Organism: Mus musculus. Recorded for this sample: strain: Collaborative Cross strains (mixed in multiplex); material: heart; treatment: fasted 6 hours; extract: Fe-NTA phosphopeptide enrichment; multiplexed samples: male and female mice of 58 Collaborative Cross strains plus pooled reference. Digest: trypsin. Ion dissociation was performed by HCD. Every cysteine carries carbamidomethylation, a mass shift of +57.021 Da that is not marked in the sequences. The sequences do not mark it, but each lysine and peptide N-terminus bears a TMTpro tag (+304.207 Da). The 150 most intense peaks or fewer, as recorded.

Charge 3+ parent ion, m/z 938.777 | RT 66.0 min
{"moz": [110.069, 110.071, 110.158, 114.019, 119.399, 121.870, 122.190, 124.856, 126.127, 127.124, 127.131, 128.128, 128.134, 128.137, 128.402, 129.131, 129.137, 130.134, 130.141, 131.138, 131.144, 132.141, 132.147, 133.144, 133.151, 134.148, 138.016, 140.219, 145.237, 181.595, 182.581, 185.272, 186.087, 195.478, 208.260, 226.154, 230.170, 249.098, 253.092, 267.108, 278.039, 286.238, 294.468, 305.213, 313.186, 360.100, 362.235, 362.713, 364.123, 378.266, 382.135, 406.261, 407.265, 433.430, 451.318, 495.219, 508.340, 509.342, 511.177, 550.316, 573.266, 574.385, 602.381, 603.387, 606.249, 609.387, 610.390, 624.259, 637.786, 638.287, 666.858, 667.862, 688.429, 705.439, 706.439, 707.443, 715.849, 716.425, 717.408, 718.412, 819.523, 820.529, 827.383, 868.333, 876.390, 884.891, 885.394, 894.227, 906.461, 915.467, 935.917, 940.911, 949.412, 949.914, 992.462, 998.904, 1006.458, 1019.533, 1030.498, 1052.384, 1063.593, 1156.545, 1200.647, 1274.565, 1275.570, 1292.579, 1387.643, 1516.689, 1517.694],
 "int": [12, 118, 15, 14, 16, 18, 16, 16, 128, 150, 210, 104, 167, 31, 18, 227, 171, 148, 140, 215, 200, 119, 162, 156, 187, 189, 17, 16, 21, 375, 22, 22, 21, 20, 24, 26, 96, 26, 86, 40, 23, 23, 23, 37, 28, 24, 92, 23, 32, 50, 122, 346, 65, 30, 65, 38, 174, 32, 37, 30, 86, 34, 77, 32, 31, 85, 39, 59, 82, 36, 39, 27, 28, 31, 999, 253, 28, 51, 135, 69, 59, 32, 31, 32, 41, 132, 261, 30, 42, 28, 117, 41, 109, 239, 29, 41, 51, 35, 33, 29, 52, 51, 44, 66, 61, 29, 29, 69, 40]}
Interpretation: TPVDES[+79.9663]DDEIEHDEIPTGK 99%
Modifications: phosphorylation on S6
Formula: C104[13C]14H187N24[15N]4O48P
Theoretical neutral mass: 2813.3141 Da
Backbone bonds with an ion: 10 of 18
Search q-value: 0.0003
Source protein: Myopalladin (Mypn, Q5DTJ9)
Species: Mus musculus
Order not shown by the fragments: P2-V3, E5-E11, D13-E14
Annotation: y1 (451.318) | y2 (508.340) | y3 (609.387) | y4 (706.439) | y5 (819.523) | y7 (1063.593) | y8 (1200.647) | b1 (406.261) | b3 (602.381) | b4 (717.408) | y4-H2O (688.429) | b6-H3PO4 (915.467) | b7-H3PO4 (1030.498) | b9-H3PO4 (1274.565) | b10-H3PO4 (1387.643) | b11-H3PO4 (1516.689) | b12-H3PO4^2+ (827.383) | b13-H3PO4^2+ (884.891) | b14-H3PO4^2+ (949.412) | a1 (378.266) | a3 (574.385) | internal EH-H2O (249.098) | internal HD (253.092) | internal EH (267.108) | internal DDE (360.100) | internal EHD-H2O (364.123) | internal EHD (382.135) | internal IEHD (495.219) | internal EHDE (511.177) | imm H (110.071) | tag ion (305.213) | tag reporter (126.127) | tag reporter (127.124) | tag reporter (127.131) | tag reporter (128.128) | tag reporter (128.134) | tag reporter (128.137) | tag reporter (129.131) | tag reporter (129.137) | tag reporter (130.134) | tag reporter (130.141) | tag reporter (131.138) | tag reporter (131.144) | tag reporter (132.141) | tag reporter (132.147) | tag reporter (133.144) | tag reporter (133.151) | tag reporter (134.148) | b1 13C (407.265) | y2 13C (509.342) | b3 13C (603.387) | y3 13C (610.390) | y4 13C (707.443) | b4 13C (718.412) | y5 13C (820.529) | b13-H3PO4^2+ 13C (885.394) | b14-H3PO4^2+ 13C (949.914) | b9-H3PO4 13C (1275.570) | b11-H3PO4 13C (1517.694)